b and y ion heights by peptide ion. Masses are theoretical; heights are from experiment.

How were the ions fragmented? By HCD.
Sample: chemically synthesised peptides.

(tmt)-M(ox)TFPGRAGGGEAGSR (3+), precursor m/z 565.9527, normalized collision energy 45
175.119 86 y1
262.151 7 y2
319.172 14 y3
377.206 10 b1
390.210 74 y4
459.231 3 y10 2+
478.253 13 b2
487.742 3 y11 2+
519.252 9 y5
536.268 31 y12 2+
576.274 12 y6
589.303 2 b10 2+
609.802 100 y13 2+
625.322 8 b3
633.295 23 y7
653.824 2 b11 2+
660.326 28 y14 2+
690.317 71 y8
717.854 3 b13 2+
761.354 74 y9
974.476 2 y11
1071.529 3 y12

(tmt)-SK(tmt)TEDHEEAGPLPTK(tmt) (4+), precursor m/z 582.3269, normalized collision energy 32
287.692 33 y3 2+
376.276 11 y1
386.217 4 b6 3+
392.760 1 y5 2+
429.231 14 b7 3+
452.779 2 b4 2+
472.245 25 b8 3+
477.323 16 y2
495.924 16 b9 3+
510.292 12 b5 2+
514.932 61 b10 3+
547.282 57 b11 3+
574.376 100 y3
578.822 13 b6 2+
584.977 6 b12 3+
643.343 10 b7 2+
687.460 5 y4
707.864 16 b8 2+
743.383 16 b9 2+
771.894 53 b10 2+
784.513 4 y5
820.420 5 b11 2+
841.534 3 y6
876.962 9 b12 2+
912.572 2 y7
1019.577 2 b5

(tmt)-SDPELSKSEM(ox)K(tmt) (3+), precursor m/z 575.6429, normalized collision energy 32
370.197 6 y4 2+
376.276 71 y1
432.229 100 b2
434.244 18 y5 2+
477.760 15 y6 2+
523.311 33 y2
529.282 10 b3
534.302 12 y7 2+
537.287 19 b8 2+
601.809 14 b9 2+
647.350 35 y9 2+
652.354 23 y3
658.325 82 b4
739.386 59 y4
771.409 60 b5
858.441 44 b6
986.536 7 b7

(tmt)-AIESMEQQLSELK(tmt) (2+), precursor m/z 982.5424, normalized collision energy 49
301.207 100 b1
376.276 23 y1
414.291 29 b2
489.360 9 y2
543.334 31 b3
618.402 2 y3
630.366 23 b4
705.434 4 y4
761.406 7 b5
818.518 1 y5
890.449 7 b6
1018.508 3 b7
1146.566 1 b8